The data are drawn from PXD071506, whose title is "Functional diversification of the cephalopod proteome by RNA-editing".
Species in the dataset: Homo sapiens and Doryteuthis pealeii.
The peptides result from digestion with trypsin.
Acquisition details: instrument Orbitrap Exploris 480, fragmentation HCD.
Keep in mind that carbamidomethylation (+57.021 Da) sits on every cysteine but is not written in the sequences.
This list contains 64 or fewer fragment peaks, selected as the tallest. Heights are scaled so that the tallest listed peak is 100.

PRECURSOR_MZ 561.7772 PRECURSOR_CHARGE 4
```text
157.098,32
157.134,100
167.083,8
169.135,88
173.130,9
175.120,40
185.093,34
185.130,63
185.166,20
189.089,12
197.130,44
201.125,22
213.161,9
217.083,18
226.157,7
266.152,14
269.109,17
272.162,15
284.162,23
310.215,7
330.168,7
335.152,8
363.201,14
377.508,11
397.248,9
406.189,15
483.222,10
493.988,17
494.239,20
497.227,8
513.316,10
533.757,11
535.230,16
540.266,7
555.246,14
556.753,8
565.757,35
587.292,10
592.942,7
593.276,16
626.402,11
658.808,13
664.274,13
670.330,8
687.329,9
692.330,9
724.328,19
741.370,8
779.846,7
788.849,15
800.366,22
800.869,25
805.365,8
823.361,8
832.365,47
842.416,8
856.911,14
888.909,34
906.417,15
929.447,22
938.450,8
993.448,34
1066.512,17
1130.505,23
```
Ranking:
1. ALSPVLSEMSVHSTAM(+15.99)SHTSR, 90%
Mods: oxidation on M16
Formula: C92H154N28O33S2
Precursor error: +5.4 ppm
Protein: Neurofilament protein (NF220, Q25388)
Location: 758-778
Neutral mass: 2243.080 Da
Fragment matches: 157.13 [a2], 169.14 [int. PV-CO], 185.13 [b2], 832.37 [y15++], 197.13 [int. PV], 175.12 [y1], 565.76 [y10++], 888.91 [y16++], 993.45 [y9], 185.09 [int. SP], 157.10 [int. SP-CO], 800.87 [y15-CH4SO++ isotope], 1130.51 [y10], 284.16 [int. SPV], 929.45 [y9-CH4SO], 800.37 [y15-CH4SO++], 201.13 [int. LS], 494.24 [y18++++ isotope], 185.17 [int. VL-CO], 724.33 [y13++], 217.08 [int. SE], 493.99 [y18++++], 1066.51 [y10-CH4SO], 788.85 [y14++], 272.16 [b3], 906.42 [y8], 856.91 [y16-CH4SO++], 555.25 [y15+++], 266.15 [int. SPV-H2O], 363.20 [y3], 658.81 [y12++], 189.09 [int. ST], 533.76 [y10-CH4SO++], 377.51 [y10+++], 587.29 [y5], 483.22 [y13+++], 687.33 [y19+++], 692.33 [y13-CH4SO++], 173.13 [int. LS-CO], 397.25 [int. LSPV], 213.16 [int. VL], 938.45 [y17++], 670.33 [y6-CH4SO], 741.37 [y7-CH4SO], 805.37 [y7], 556.75 [y10-H2O++], 842.42 [y8-CH4SO], 167.08 [int. SP-H2O], 823.36 [y15-H2O++], 497.23 [y9++], 310.22 [int. PVL], 592.94 [y16+++], 779.85 [y14-H2O++], 330.17 [int. LSE]